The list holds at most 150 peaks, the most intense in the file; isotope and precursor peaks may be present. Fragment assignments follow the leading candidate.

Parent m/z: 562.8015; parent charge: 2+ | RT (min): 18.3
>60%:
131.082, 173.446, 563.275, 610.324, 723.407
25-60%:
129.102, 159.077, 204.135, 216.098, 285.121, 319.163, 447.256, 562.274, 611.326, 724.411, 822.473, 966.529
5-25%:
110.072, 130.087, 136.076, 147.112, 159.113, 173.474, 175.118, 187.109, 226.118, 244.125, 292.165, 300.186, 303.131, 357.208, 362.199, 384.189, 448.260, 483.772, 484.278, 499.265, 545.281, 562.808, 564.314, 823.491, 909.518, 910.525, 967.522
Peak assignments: 723.407 y6, 131.082 a2, 610.324 y5, 159.077 b2, 204.135 y2, 129.102 y1-H2O, 966.529 y9, 319.163 y3, 724.411 y6 M+1, 447.256 y4, 285.121 b4-H2O, 611.326 y5 M+1, 822.473 y7, 216.098 b3, 303.131 b4, 292.165 int. YK, 147.112 y1, 483.772 y9(2+), 384.189 b5-H2O, 448.260 y4 M+1, 909.518 y8, 130.087 y1-NH3, 484.278 y9(2+) M+1, 187.109 y2-NH3, 136.076 immonium Y
Proposed peptide: SAGSVIYKDGK
Est. probability: 99%
Modified residues: none | Calculated mass: 1123.5873 Da | Bond coverage: 9 of 10 | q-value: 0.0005 | Taxon: Fusobacterium nucleatum

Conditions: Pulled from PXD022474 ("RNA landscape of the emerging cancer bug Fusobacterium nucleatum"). Organism of origin: Fusobacterium nucleatum subsp. nucleatum ATCC 23726. Recorded for this sample: strain: ATCC 23726. Proteins were proteolysed with trypsin. Acquired on Orbitrap Fusion with HCD.